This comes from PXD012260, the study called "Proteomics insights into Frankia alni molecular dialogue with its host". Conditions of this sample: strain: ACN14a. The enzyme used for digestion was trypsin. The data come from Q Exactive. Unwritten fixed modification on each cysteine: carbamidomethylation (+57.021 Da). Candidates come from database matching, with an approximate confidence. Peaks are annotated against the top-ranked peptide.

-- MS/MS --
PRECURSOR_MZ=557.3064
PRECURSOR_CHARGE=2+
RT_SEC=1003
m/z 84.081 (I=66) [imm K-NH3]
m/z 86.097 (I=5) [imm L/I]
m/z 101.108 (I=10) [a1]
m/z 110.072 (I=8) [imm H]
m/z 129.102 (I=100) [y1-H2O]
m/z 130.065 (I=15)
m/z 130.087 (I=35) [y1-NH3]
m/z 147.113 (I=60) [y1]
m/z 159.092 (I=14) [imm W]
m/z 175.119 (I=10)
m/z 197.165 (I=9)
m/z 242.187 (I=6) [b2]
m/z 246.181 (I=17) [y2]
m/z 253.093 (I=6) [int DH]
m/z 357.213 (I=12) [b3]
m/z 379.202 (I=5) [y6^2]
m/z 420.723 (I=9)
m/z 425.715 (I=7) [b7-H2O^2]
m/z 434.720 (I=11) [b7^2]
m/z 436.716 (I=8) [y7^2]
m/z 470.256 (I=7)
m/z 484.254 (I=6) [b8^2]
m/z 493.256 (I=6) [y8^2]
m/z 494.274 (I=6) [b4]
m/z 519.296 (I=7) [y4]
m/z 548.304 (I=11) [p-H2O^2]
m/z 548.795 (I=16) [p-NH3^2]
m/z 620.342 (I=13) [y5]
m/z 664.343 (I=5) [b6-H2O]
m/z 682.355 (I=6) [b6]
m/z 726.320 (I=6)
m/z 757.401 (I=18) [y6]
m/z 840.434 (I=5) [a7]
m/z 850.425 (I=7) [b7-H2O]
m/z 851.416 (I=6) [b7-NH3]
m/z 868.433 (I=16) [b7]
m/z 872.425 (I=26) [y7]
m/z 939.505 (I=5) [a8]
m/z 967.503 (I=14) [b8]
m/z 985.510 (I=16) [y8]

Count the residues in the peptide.
The peptide has 9 residues.

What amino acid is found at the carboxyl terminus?
Lysine, K.

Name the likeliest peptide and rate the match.
KLDHTSWVK (confidence 99%)